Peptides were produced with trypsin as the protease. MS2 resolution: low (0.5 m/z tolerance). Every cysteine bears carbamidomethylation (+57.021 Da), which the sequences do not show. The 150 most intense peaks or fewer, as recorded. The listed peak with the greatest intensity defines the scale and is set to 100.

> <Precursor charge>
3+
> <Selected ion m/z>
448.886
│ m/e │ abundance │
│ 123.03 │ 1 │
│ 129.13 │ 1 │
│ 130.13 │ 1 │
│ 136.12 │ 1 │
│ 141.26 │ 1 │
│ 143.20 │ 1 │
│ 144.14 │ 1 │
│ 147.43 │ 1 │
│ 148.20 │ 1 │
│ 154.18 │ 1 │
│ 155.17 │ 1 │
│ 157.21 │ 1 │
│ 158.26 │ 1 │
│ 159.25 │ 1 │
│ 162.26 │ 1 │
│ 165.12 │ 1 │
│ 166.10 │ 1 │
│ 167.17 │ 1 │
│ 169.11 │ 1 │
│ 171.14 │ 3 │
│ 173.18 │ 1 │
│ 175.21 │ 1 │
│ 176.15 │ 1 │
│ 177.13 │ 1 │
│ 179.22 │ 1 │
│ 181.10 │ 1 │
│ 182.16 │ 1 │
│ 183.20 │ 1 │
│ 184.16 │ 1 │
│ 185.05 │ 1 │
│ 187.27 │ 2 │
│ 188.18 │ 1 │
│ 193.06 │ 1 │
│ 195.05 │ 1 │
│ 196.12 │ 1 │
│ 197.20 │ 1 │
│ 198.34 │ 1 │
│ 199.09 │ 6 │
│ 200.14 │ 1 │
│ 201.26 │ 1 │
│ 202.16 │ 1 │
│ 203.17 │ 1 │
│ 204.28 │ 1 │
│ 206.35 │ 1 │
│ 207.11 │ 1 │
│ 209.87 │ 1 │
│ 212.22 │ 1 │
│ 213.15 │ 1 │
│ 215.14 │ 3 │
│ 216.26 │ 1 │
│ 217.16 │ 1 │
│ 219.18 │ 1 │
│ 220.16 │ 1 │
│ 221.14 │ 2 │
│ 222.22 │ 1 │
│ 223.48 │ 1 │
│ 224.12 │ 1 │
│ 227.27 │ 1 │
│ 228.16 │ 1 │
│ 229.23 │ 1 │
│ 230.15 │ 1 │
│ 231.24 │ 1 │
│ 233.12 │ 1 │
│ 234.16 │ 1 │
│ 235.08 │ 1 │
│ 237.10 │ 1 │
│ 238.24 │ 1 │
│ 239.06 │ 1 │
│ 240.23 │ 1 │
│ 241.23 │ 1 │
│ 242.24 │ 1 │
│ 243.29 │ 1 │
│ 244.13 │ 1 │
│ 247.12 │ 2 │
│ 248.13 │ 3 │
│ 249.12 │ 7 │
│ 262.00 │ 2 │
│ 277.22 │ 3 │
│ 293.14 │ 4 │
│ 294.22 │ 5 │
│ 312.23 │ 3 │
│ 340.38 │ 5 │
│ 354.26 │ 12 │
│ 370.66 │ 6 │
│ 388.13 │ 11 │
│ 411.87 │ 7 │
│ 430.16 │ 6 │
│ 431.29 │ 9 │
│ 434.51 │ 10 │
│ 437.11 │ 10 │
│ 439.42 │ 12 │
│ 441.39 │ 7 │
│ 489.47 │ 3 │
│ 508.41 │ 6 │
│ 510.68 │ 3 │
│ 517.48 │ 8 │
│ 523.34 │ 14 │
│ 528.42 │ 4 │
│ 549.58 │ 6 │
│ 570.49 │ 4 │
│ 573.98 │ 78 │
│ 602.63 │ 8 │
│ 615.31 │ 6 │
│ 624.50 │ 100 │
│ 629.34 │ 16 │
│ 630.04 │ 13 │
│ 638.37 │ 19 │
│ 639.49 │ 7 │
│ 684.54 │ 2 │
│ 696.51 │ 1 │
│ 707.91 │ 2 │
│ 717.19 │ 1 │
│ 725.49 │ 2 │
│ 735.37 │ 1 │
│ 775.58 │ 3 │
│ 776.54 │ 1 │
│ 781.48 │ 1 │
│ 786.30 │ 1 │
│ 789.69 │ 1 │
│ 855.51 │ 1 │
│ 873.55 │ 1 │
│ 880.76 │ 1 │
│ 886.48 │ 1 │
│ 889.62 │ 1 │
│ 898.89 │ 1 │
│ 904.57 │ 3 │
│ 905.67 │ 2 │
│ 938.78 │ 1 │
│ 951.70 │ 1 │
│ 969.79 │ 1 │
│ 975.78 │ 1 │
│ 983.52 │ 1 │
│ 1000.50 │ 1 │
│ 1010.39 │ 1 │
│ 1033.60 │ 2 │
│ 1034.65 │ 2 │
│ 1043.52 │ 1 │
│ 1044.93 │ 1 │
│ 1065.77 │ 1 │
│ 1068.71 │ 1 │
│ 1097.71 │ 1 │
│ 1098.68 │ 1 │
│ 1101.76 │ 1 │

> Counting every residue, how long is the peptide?
The peptide is 11 residues long.

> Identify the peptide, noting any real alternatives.
PTIEEHDFQTK, 99%

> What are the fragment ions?
171.14: a2 | 199.09: b2 | 248.13: y2 | 294.22: b3-H2O | 312.23: b3 | 354.26: b6++ | 388.13: y6++ | 411.87: b7++ | 441.39: b4 | 508.41: y8-H2O++ | 517.48: y8++ | 523.34: y4 | 549.58: b9++ | 570.49: b5 | 573.98: y9++ | 615.31: y10-H2O++ | 624.50: y10++ | 638.37: y5 | 639.49: y5 13C | 775.58: y6 | 776.54: y6 13C | 904.57: y7 | 905.67: y7 13C | 1033.60: y8 | 1034.65: y8 13C

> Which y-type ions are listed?
y2, y4, y5, y6, y7, y8, y9 and y10.

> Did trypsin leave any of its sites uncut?
Zero missed sites.

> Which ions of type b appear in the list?
b2, b3, b4, b5, b6, b7 and b9.